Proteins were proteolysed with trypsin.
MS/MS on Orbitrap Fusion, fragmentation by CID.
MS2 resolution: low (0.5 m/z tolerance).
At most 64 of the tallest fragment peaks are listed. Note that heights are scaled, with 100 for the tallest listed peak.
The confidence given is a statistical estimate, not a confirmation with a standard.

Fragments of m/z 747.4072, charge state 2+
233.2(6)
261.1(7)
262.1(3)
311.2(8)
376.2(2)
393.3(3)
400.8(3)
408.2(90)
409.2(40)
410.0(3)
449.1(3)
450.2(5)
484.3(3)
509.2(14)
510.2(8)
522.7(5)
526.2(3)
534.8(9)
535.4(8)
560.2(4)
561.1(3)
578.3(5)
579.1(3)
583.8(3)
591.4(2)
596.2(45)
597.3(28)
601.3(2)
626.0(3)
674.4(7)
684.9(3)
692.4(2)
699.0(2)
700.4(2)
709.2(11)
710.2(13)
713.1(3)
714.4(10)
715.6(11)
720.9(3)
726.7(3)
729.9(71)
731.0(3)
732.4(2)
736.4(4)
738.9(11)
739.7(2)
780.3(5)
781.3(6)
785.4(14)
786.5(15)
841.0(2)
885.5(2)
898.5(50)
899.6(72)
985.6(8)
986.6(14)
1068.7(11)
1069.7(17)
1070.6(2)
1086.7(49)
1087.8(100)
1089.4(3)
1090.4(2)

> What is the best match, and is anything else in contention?
(tmt)-ATQALAISTPYE
Estimated confidence: 0.99

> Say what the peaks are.
408.2 = y3, 898.5 = b7, 1086.7 = b9, 596.2 = y5, 1069.7 = b9-NH3, 785.4 = b6, 509.2 = y4, 709.2 = y6, 1068.7 = b9-H2O, 714.4 = b5, 985.6 = b8, 311.2 = y2, 780.3 = y7, 578.3 = y5-H2O, 1070.6 = b9-NH3+i, 601.3 = b4

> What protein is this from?
LAG1 longevity assurance 2 (PAPYR_674, A0ABQ8UUX4), residues 317 to 328.